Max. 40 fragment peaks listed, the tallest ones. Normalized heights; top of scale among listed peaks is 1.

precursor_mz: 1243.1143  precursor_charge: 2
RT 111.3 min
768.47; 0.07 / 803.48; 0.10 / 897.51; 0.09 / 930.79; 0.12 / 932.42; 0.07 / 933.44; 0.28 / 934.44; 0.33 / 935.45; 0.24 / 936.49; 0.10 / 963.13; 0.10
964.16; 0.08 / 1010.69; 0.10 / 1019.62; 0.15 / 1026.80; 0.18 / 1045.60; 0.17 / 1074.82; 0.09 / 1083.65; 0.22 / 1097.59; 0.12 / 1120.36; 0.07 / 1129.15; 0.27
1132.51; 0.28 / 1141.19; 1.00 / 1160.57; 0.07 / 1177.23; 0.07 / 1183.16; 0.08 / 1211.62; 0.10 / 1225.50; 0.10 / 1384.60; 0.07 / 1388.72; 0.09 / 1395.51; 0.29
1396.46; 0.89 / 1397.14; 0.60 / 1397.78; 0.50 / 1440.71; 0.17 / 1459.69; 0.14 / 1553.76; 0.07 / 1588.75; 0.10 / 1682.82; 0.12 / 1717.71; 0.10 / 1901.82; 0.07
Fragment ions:
768.47,b7
803.48,y6
897.51,b8
932.42,y7
963.13,b17²⁺
1019.62,b18²⁺
1045.60,y8
1083.65,b19²⁺
1097.59,b10
1129.15,y19²⁺
1141.19,b20²⁺
1160.57,y9
1211.62,b11
1388.72,y11
1440.71,b13
1459.69,y12
1553.76,b14
1588.75,y13
1682.82,b15
1717.71,y14
1901.82,y16
Top candidate: LDKVQALEEANNDLENKIQDW
P(correct): 99%
PTMs: none
Chemical formula: C107H169N29O39
Precursor error: +0.3 ppm
Backbone bonds with an ion: 15 of 20
Protein match: Keratin, type I cytoskeletal 9 (KRT9, P35527)
Location: 168-188

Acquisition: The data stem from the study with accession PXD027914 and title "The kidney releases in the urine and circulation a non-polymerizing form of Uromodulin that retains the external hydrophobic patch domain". The origin of the sample is Homo sapiens. Experimental condition: method: Orbitrap Fusion Lumos, chymotrypsin digest, CID. Peptides were generated by digestion with chymotrypsin. The experiment used CID for fragmentation. Fragment tolerance: 0.5 m/z.